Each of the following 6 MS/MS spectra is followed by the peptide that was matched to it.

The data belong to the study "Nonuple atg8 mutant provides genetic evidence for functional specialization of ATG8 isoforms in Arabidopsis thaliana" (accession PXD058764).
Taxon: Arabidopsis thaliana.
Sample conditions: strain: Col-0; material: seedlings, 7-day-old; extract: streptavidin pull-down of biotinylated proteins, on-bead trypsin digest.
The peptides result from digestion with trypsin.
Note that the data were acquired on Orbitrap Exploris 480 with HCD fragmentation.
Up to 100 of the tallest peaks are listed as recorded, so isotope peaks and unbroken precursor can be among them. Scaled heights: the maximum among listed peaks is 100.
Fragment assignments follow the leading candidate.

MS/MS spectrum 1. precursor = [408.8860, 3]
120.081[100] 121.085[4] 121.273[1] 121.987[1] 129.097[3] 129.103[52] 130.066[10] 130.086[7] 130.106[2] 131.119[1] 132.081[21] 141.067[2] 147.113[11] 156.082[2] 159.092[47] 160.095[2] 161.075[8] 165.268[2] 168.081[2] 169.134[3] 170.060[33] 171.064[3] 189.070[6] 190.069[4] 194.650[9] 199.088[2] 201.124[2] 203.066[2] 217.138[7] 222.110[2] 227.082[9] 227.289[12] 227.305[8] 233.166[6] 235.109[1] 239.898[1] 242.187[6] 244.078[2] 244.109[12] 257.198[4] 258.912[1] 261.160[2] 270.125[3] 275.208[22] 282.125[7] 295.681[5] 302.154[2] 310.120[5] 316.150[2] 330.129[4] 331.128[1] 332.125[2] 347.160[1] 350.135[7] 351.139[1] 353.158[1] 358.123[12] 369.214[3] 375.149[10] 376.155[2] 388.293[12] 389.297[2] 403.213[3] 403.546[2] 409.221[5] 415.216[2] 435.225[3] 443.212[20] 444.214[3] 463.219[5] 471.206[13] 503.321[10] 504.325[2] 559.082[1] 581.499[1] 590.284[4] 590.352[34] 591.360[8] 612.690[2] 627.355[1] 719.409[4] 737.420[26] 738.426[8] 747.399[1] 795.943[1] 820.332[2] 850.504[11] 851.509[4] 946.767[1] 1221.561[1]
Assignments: 147.113 y1+, 275.208 y2+, 388.293 y3+, 194.650 y3++, 503.321 y4+, 590.352 y5+, 295.681 y5++, 737.420 y6+, 369.214 y6++, 850.504 y7+, 244.109 b2+, 375.149 b3+, 129.103 y1-H2O+, 130.086 y1-NH3+, 257.198 y2-H2O+, 719.409 y6-H2O+, 403.213 parent-NH3+++, 161.075 internal GM-CO, 189.070 internal GM, 203.066 internal SD, 233.166 internal IF-CO, 235.109 internal FS, 242.187 internal IK, 261.160 internal IF, 302.154 internal GMI, 316.150 internal SDI, 332.125 internal FSD-H2O, 350.135 internal FSD, 463.219 internal IFSD, 120.081 Imm-F, 159.092 Imm-W, 121.085 Imm-F iso1, 130.106 y1-H2O+ iso1, 160.095 Imm-W iso1, 351.139 internal FSD iso1, 376.155 b3+ iso1, 389.297 y3+ iso1, 403.546 parent-NH3+++ iso1, 504.325 y4+ iso1, 591.360 y5+ iso1, 738.426 y6+ iso1, 851.509 y7+ iso1
First choice: WGMIFSDIKK (prob. 99%)
Backbone bonds with an ion: 8 of 9
Order not fixed by the main ion series: W1-G2

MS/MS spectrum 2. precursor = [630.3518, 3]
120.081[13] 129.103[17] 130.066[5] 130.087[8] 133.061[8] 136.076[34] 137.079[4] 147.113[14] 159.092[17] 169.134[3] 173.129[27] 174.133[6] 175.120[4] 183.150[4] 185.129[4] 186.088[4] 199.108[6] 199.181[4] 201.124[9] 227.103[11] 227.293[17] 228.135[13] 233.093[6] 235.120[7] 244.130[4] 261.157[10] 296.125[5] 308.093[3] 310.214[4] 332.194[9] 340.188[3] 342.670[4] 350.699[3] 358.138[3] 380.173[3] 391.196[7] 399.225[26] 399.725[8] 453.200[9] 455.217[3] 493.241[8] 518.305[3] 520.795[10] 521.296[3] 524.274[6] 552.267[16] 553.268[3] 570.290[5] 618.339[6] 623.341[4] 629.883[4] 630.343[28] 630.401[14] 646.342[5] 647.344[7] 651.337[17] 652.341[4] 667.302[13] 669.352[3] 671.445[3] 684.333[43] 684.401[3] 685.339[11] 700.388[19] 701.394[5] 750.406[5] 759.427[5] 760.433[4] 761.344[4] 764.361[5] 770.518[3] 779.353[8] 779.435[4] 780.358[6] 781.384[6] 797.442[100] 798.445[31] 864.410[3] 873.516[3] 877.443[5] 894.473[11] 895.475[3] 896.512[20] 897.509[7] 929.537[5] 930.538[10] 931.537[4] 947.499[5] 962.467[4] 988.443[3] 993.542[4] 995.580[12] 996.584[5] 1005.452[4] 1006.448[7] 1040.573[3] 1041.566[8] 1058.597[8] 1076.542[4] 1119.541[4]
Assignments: 147.113 y1+, 173.129 y3++, 700.388 y6+, 350.699 y6++, 797.442 y7+, 399.225 y7++, 896.512 y8+, 995.580 y9+, 228.135 b2+, 570.290 b5+, 684.333 b6+, 781.384 b7+, 894.473 b8+, 993.542 b9+, 129.103 y1-H2O+, 130.087 y1-NH3+, 779.435 y7-H2O+, 667.302 b6-NH3+, 764.361 b7-NH3+, 877.443 b8-NH3+, 199.108 internal PE-CO, 227.103 internal PE, 310.214 internal PLV, 358.138 internal DQN, 453.200 internal PPEE, 455.217 internal PEEV, 552.267 internal PPEEV, 651.337 internal PPEEVV, 399.725 y7++ iso1, 553.268 internal PPEEV iso1, 652.341 internal PPEEVV iso1, 685.339 b6+ iso1, 701.394 y6+ iso1, 798.445 y7+ iso1, 895.475 b8+ iso1, 897.509 y8+ iso1, 996.584 y9+ iso1
First choice: LNVDQNPLVVPPEEVVK (prob. 99%)
Backbone bonds with an ion: 10 of 16
Order not fixed by the main ion series: L1-N2, V3-Q5, P12-E14

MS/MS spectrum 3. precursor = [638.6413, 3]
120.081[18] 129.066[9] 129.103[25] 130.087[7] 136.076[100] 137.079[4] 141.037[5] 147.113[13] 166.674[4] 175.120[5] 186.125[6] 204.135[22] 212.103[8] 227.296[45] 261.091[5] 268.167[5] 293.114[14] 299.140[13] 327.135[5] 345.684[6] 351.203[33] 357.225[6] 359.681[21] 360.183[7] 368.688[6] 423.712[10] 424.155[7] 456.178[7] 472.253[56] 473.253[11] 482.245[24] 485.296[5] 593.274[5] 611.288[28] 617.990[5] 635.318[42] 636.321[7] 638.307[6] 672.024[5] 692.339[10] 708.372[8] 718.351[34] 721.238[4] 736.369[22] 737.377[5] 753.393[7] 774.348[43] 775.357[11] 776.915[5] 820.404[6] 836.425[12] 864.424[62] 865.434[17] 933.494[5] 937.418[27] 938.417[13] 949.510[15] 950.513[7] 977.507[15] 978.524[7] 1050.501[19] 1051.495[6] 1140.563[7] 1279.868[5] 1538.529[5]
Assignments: 147.113 y1+, 204.135 y2+, 351.203 y3+, 482.245 y4+, 611.288 y5+, 774.348 y6+, 937.418 y7+, 1050.501 y8+, 357.225 b3+, 472.253 b4+, 635.318 b5+, 736.369 b6+, 368.688 b6++, 864.424 b7+, 977.507 b8+, 1140.563 b9+, 129.103 y1-H2O+, 130.087 y1-NH3+, 186.125 y2-H2O+, 593.274 y5-H2O+, 718.351 b6-H2O+, 359.681 b6-H2O++, 423.712 b7-H2O++, 708.372 a6+, 836.425 a7+, 949.510 a8+, 261.091 internal EM, 293.114 internal YE, 299.140 internal YY-CO, 327.135 internal YY, 424.155 internal YEM, 456.178 internal YYE, 120.081 Imm-F, 136.076 Imm-Y, 137.079 Imm-Y iso1, 360.183 b6-H2O++ iso1, 473.253 b4+ iso1, 636.321 b5+ iso1, 737.377 b6+ iso1, 775.357 y6+ iso1, 865.434 b7+ iso1, 938.417 y7+ iso1, 950.513 a8+ iso1
First choice: RTVDYTQLYYEMFGK (prob. 99%)
Backbone bonds with an ion: 12 of 14
Order not fixed by the main ion series: R1-V3

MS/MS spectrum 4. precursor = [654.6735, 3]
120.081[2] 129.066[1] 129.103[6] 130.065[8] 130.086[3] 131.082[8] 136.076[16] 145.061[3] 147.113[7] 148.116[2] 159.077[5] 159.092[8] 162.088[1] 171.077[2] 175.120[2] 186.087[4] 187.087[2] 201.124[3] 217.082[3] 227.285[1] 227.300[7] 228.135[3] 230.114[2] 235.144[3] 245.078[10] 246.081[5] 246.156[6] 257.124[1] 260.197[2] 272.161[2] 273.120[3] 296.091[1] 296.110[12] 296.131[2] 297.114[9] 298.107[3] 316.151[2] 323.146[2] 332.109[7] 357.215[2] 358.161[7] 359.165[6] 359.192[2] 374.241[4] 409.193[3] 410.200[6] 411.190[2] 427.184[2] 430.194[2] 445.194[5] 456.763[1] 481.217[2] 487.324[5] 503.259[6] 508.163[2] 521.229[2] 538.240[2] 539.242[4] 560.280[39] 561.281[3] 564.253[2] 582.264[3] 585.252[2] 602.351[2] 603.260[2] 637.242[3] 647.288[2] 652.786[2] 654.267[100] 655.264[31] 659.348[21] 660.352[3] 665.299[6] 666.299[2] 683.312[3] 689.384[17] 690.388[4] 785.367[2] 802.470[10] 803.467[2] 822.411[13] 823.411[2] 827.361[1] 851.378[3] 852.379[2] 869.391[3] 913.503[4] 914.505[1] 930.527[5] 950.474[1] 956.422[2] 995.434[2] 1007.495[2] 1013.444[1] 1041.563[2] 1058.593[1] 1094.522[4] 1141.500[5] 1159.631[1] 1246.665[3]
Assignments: 147.113 y1+, 260.197 y2+, 374.241 y3+, 487.324 y4+, 602.351 y5+, 689.384 y6+, 802.470 y7+, 930.527 y8+, 1058.593 y9+, 1159.631 y10+, 1246.665 y11+, 159.077 b2+, 272.161 b3+, 359.192 b4+, 603.260 b6+, 129.103 y1-H2O+, 130.086 y1-NH3+, 357.215 y3-NH3+, 913.503 y8-NH3+, 456.763 y8-H2O++, 1041.563 y9-NH3+, 585.252 b6-H2O+, 785.367 b8-H2O+, 131.082 a2+, 316.151 internal DLS, 332.109 internal SED, 358.161 internal EDL, 430.194 internal SDIN, 445.194 internal ISED, 148.116 y1+ iso1, 690.388 y6+ iso1, 803.467 y7+ iso1, 914.505 y8-NH3+ iso1
First choice: SAISEDLSTQQISDINLK (prob. 99%)
Backbone bonds with an ion: 15 of 17
Order not fixed by the main ion series: S1-A2, E5-D6

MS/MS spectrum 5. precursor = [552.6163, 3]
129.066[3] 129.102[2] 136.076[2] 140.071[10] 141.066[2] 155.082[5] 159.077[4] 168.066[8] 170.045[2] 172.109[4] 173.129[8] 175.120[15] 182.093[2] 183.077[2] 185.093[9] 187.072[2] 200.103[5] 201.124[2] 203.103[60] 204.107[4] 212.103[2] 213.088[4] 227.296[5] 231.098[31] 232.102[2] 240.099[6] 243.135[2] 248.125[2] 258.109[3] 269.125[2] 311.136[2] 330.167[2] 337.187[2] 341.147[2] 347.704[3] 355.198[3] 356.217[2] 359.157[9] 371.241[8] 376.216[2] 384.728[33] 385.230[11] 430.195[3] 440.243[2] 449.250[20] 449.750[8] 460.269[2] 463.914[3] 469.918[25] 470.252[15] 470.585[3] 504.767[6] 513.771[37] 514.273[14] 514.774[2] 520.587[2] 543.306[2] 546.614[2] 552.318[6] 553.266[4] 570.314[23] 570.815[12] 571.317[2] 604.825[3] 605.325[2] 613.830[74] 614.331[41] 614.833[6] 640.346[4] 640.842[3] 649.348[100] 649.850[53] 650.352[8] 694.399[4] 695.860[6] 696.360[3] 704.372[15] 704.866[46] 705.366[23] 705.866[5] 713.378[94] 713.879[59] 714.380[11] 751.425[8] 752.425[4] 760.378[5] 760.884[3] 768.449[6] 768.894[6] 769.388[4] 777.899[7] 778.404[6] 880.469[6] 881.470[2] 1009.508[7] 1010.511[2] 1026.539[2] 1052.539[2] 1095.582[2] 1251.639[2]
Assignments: 175.120 y1+, 371.241 y3+, 356.217 y6++, 768.449 y7+, 384.728 y7++, 449.250 y8++, 1026.539 y9+, 513.771 y9++, 570.314 y10++, 613.830 y11++, 649.348 y12++, 713.378 y13++, 777.899 y14++, 231.098 b2+, 359.157 b3+, 430.195 b4+, 694.399 y6-NH3+, 347.704 y6-NH3++, 751.425 y7-NH3+, 376.216 y7-NH3++, 880.469 y8-NH3+, 440.243 y8-H2O++, 1009.508 y9-NH3+, 504.767 y9-H2O++, 604.825 y11-H2O++, 640.346 y12-H2O++, 704.372 y13-H2O++, 704.866 y13-NH3++, 768.894 y14-H2O++, 213.088 b2-H2O+, 341.147 b3-H2O+, 203.103 a2+, 546.614 parent-H2O+++, 141.066 internal AS-H2O, 155.082 internal GP, 159.077 internal AS, 172.109 internal QA-CO, 173.129 internal SI-CO, 185.093 internal PS, 187.072 internal EG, 200.103 internal QA, 201.124 internal SI, 240.099 internal EQ-H2O, 243.135 internal IE, 258.109 internal EQ, 330.167 internal SIE, 204.107 a2+ iso1, 232.102 b2+ iso1, 385.230 y7++ iso1, 449.750 y8++ iso1, 514.273 y9++ iso1, 514.774 y9++ iso2, 570.815 y10++ iso1, 571.317 y10++ iso2, 605.325 y11-H2O++ iso1, 614.331 y11++ iso1, 614.833 y11++ iso2, 640.842 y12-H2O++ iso1, 649.850 y12++ iso1, 650.352 y12++ iso2, 705.366 y13-NH3++ iso1, 705.866 y13-NH3++ iso2, 713.879 y13++ iso1, 714.380 y13++ iso2, 752.425 y7-NH3+ iso1, 778.404 y14++ iso1, 881.470 y8-NH3+ iso1, 1010.511 y9-NH3+ iso1
First choice: TEQASIEEGPSRPVR (prob. 99%)
Backbone bonds with an ion: 11 of 14
Order not fixed by the main ion series: P10-R12, P13-V14

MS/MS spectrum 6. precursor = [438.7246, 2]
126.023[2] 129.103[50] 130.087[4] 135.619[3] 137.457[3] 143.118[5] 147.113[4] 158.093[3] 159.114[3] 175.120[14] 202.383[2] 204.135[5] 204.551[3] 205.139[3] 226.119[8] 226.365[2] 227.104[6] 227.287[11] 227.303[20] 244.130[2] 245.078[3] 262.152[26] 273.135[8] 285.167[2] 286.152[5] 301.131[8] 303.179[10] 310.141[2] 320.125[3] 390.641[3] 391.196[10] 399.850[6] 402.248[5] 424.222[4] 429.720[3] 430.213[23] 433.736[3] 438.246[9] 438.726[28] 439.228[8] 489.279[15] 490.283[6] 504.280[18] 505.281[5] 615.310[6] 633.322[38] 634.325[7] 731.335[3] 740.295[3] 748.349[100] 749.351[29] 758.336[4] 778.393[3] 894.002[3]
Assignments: 175.120 y1+, 262.152 y2+, 391.196 y3+, 504.280 y4+, 633.322 y5+, 748.349 y6+, 244.130 b2+, 158.093 y1-NH3+, 226.119 b2-H2O+, 227.104 b2-NH3+, 429.720 parent-H2O++, 430.213 parent-NH3++, 438.726 parent++, 245.078 internal DE, 439.228 parent++ iso1, 505.281 y4+ iso1, 634.325 y5+ iso1, 749.351 y6+ iso1
First choice: KDEIESR (prob. 99%)
Backbone bonds with an ion: 6 of 6
Order not fixed by the main ion series: none